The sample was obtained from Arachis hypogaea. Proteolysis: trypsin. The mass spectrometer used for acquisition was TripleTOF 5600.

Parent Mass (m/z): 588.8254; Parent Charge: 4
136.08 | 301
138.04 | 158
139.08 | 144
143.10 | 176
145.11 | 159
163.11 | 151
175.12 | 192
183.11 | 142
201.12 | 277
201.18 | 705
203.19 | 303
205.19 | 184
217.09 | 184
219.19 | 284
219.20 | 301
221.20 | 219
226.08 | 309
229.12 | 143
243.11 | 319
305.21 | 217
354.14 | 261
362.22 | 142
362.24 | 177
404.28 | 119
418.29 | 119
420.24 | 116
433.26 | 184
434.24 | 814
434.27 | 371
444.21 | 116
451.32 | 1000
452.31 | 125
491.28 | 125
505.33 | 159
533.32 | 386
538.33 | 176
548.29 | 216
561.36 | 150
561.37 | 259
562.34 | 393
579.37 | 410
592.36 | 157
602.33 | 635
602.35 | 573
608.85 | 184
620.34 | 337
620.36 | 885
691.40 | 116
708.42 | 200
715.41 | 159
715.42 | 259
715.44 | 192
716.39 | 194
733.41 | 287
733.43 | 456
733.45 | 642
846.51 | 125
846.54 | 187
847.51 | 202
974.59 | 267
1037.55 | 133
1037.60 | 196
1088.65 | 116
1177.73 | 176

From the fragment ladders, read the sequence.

The precursor m/z of 588.8254 at charge 4+ translates to a neutral mass of 2351.272 Da.

In the y series, reading runs from the C-terminus and begins at water plus a proton (19.018):
y1 451.32: +432.30 = K(+304.21)
y2 579.37: +128.05 = Q
y3 708.42: +129.05 = E
y 1037.60: +329.18 = residues left unassigned
What remains between the final y ion and the whole peptide (MH+)? 1314.68 = residues left unassigned

Series: b; read from: N-terminus; start: a proton (1.007):
b1 434.27: +433.26 = E with the terminal +304.21
b2 533.32: +99.05 = V
b3 620.36: +87.04 = S
b4 733.43: +113.07 = L/I
b5 846.51: +113.08 = L/I
b6 974.59: +128.08 = Q
b7 1088.65: +114.06 = N

Joining the ladders at b 1088.65 and y 1037.60: 227.04 = residues left unassigned

Combined: (itraq8)-EVSLLQN<227.04><329.18>EQK(itraq8). These steps give only the mass of each gap. L is written for L/I.

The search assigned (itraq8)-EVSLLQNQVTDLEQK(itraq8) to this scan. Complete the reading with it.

- QV: calculated 227.127, observed 227.04
- TDL: calculated 329.159, observed 329.18
Calculated mass 2351.316 Da; observed 2351.272 Da.

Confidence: confident
Ions assigned:
y(1) 451.32
y(2) 579.37
y(3) 708.42
y(6) 1037.60
b(1) 434.27
b(2) 533.32
b(3) 620.36
b(4) 733.43
b(5) 846.51
b(6) 974.59
b(7) 1088.65
y(2)-H2O 561.37
y(2)-NH3 562.34
y(3)-NH3 691.40
b(3)-H2O 602.35
b(4)-H2O 715.42
a(2) 505.33
a(3) 592.36
internal QVTD 444.21
tag ion 305.21